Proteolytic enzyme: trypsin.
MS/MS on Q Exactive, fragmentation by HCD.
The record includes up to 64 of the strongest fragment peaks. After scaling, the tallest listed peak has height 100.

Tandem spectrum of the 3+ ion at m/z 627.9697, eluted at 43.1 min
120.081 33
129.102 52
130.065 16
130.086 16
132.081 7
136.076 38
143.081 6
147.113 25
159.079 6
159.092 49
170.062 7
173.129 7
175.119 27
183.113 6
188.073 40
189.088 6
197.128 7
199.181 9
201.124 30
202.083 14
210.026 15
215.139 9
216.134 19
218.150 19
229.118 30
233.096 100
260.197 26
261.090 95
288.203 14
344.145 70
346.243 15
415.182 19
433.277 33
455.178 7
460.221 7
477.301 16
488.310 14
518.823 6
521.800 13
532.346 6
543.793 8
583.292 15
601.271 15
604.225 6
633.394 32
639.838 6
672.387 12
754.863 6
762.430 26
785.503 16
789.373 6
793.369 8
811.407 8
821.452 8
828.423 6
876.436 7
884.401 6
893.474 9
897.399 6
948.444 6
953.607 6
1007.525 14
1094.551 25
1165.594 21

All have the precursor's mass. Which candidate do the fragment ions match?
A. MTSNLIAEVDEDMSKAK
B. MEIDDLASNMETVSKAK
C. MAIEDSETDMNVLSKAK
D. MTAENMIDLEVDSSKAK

B, sequence MEIDDLASNMETVSKAK. Matched b and y ions by option: 5 for A, 17 for B, 4 for C and 5 for D.

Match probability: 99%
Explained peaks: y1 = 147.113, y2 = 218.150, y3 = 346.243, y4 = 433.277, y5 = 532.346, y6 = 633.394, y7 = 762.430, y8 = 893.474, y9 = 1007.525, y10 = 1094.551, y11 = 1165.594, y11^2+ = 583.292, y12^2+ = 639.838, y14^2+ = 754.863, y15^2+ = 811.407, b2 = 261.090, b5 = 604.225, y1-H2O = 129.102, y1-NH3 = 130.086, y2-NH3 = 201.124, y8-NH3 = 876.436, a2 = 233.096, int(SN) = 202.083, int(SK) = 216.134, int(ID) = 229.118, int(IDD) = 344.145, int(DDLA) = 415.182